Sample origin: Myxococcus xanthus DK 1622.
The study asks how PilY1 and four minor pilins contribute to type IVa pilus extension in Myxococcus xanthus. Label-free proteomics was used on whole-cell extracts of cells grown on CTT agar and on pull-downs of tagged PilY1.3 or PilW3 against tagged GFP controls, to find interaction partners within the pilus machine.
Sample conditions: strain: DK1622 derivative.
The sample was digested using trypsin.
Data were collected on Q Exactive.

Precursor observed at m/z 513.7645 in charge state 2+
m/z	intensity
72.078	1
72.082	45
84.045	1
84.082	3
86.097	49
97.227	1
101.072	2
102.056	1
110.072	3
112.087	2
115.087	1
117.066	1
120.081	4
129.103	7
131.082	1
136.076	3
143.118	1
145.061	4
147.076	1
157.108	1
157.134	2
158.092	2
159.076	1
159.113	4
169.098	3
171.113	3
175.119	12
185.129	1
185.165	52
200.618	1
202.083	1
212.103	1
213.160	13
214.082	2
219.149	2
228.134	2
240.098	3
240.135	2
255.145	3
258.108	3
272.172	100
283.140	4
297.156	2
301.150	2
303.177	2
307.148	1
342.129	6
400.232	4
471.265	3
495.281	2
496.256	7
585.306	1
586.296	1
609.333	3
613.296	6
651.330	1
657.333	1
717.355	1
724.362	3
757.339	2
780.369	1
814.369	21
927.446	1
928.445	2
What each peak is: y1 at 175.119; y2 at 272.172; y5 at 613.296; y5^2 at 307.148; y7 at 757.339; y8 at 814.369; y9 at 927.446; b2 at 213.160; y1-H2O at 157.108; y1-NH3 at 158.092; y2-NH3 at 255.145; a2 at 185.165; internal-GS-CO at 117.066; internal-LG-CO at 143.118; internal-GS at 145.061; internal-LG at 171.113; internal-GGS at 202.083; internal-LGG at 228.134; internal-PED at 342.129; Imm-V at 72.082; Imm-E-H2O at 84.045; Imm-L/I at 86.097; Imm-E at 102.056; Imm-R-NH3 at 112.087
Peptide matches: {"VLGGSPEDPR": "firm"}
Formula: C43H71N13O16; Monoisotopic mass: 1025.5142 Da; Mass error: +0.3 ppm; Share of listed intensity explained: 78%; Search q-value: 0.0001; Source protein: ABC transporter, ATP-binding protein (MXAN_4102, Q1D4Z3)